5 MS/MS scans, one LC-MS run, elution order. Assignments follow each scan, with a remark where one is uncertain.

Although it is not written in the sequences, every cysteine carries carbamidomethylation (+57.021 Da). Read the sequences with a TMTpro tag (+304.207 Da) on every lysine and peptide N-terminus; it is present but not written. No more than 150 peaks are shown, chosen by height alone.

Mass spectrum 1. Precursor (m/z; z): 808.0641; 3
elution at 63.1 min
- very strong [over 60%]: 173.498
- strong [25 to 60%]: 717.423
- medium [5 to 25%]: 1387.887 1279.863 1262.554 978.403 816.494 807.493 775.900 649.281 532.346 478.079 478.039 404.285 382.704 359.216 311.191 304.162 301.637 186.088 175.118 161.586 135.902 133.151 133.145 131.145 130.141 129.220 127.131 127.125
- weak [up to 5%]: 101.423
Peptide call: VQGQVSQQGQVEAEETDER selected as M+1, good, 85%; VQGQVSQQ[Deamidated]GQVEAEETDER, speculative, 10%; VQGQVSQ[Deamidated]QGQVEAEETDER, speculative, 5%
Backbone bonds with an ion: 9 of 18
Residues whose order the peaks leave open: G3-Q4, S6-Q8, G9-V11, E12-E14, E15-D17
Fragment matches (first sequence): 127.125 is reporter, 127.131 is reporter, 130.141 is reporter, 131.145 is reporter, 133.145 is reporter, 133.151 is reporter, 175.118 is y1, 304.162 is y2, 404.285 is b1, 532.346 is b2, 649.281 is y5, 717.423 is b4, 816.494 is b5, 978.403 is y8, 1262.554 is y11

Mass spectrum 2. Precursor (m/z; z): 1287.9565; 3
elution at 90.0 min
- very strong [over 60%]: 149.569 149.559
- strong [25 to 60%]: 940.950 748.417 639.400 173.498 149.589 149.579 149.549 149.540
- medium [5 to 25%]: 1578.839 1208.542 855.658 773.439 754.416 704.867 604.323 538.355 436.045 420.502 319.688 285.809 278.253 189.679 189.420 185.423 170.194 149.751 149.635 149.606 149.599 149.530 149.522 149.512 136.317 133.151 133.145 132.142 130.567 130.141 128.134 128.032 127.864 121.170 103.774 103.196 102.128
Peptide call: ATEAAPQPHEASGEAEATEQAPDVSEQADTSK selected as M+1, tentative, 55%
Fragment matches: 128.134 is reporter, 130.141 is reporter, 132.142 is reporter, 133.145 is reporter, 133.151 is reporter, 538.355 is y2, 604.323 is b9(2+), 639.400 is y3, 748.417 is b5, 940.950 is b16(2+)

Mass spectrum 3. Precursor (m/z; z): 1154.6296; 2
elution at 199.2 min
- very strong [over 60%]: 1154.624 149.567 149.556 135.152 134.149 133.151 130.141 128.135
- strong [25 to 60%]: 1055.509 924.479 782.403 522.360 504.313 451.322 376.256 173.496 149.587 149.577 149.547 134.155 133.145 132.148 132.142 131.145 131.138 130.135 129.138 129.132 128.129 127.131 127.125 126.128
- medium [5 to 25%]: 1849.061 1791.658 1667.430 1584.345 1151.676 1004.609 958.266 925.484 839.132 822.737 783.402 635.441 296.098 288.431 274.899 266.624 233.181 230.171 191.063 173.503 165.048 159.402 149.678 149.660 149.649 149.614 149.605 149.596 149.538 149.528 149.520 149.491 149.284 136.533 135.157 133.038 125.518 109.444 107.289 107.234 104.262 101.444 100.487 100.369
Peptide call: AQYDAAMTFGPSQIAK selected as M+1, good, 90%
Backbone bonds with an ion: 10 of 15
Residues whose order the peaks leave open: Y3-D4, G10-Q13
Fragment matches: 126.128 is reporter, 127.125 is reporter, 127.131 is reporter, 128.129 is reporter, 128.135 is reporter, 129.132 is reporter, 129.138 is reporter, 130.135 is reporter, 130.141 is reporter, 131.138 is reporter, 131.145 is reporter, 132.142 is reporter, 132.148 is reporter, 133.145 is reporter, 133.151 is reporter, 134.149 is reporter, 134.155 is reporter, 135.152 is reporter, 135.157 is reporter, 376.256 is b1, 451.322 is y1, 504.313 is b2, 522.360 is y2, 635.441 is y3, 782.403 is b4, 783.402 is b4 isotope, 924.479 is b6, 925.484 is b6 isotope, 1004.609 is y7, 1055.509 is b7, 1151.676 is y8

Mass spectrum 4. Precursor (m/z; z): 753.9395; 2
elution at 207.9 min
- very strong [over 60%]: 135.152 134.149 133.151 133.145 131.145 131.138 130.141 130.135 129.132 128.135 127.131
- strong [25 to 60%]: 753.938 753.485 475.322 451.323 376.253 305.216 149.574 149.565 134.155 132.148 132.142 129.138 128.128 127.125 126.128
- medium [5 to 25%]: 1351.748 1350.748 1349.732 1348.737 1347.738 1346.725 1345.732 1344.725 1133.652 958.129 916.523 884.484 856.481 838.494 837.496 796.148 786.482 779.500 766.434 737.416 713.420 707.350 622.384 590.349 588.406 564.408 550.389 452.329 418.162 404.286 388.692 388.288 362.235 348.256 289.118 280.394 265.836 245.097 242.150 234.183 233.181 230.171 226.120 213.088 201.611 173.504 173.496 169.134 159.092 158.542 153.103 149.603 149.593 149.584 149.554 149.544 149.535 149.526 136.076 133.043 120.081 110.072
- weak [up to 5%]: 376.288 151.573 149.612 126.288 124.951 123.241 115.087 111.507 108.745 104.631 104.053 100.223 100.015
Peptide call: GLDFFGNK selected as M+1, firm, 98%
Backbone bonds with an ion: 6 of 7
Residues whose order the peaks leave open: G6-N7
Fragment matches: 120.081 is Imm-F, 126.128 is reporter, 127.125 is reporter, 127.131 is reporter, 128.128 is reporter, 128.135 is reporter, 129.132 is reporter, 129.138 is reporter, 130.135 is reporter, 130.141 is reporter, 131.138 is reporter, 131.145 is reporter, 132.142 is reporter, 132.148 is reporter, 133.145 is reporter, 133.151 is reporter, 134.149 is reporter, 134.155 is reporter, 135.152 is reporter, 305.216 is whole tag, 362.235 is b1, 451.323 is y1, 452.329 is y1 isotope, 475.322 is b2, 590.349 is b3, 622.384 is y3, 737.416 is b4, 884.484 is b5, 916.523 is y5

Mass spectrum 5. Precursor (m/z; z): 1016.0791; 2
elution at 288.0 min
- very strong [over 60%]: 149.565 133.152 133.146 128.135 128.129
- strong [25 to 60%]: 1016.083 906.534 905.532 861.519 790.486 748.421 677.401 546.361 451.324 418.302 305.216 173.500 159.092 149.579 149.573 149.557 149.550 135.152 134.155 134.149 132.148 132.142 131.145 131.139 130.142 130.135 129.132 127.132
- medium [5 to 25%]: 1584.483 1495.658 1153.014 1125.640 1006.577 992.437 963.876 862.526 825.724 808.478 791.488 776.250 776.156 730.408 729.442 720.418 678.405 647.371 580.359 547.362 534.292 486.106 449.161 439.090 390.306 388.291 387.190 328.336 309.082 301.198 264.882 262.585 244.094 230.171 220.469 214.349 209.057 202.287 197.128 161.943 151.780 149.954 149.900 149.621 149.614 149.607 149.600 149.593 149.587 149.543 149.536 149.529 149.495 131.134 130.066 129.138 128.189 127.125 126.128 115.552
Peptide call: IGAMLAYTPLDEK selected as M+1, firm, 99%
Backbone bonds with an ion: 10 of 12
Residues whose order the peaks leave open: G2-A3, L10-D11
Fragment matches: 126.128 is reporter, 127.125 is reporter, 127.132 is reporter, 128.129 is reporter, 128.135 is reporter, 129.132 is reporter, 129.138 is reporter, 130.135 is reporter, 130.142 is reporter, 131.134 is reporter, 131.139 is reporter, 131.145 is reporter, 132.142 is reporter, 132.148 is reporter, 133.146 is reporter, 133.152 is reporter, 134.149 is reporter, 134.155 is reporter, 135.152 is reporter, 305.216 is whole tag, 390.306 is a1, 418.302 is b1, 451.324 is y1, 546.361 is b3, 547.362 is b3 isotope, 580.359 is y2, 677.401 is b4, 678.405 is b4 isotope, 790.486 is b5, 791.488 is b5 isotope, 808.478 is y4, 861.519 is b6, 862.526 is b6 isotope, 905.532 is y5, 906.534 is y5 isotope, 1006.577 is y6, 1125.640 is b8

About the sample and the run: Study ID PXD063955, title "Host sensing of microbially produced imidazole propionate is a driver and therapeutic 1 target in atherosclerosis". organism=Mus musculus. The digestion used trypsin. Spectra were acquired by HCD fragmentation; the instrument was Orbitrap Fusion.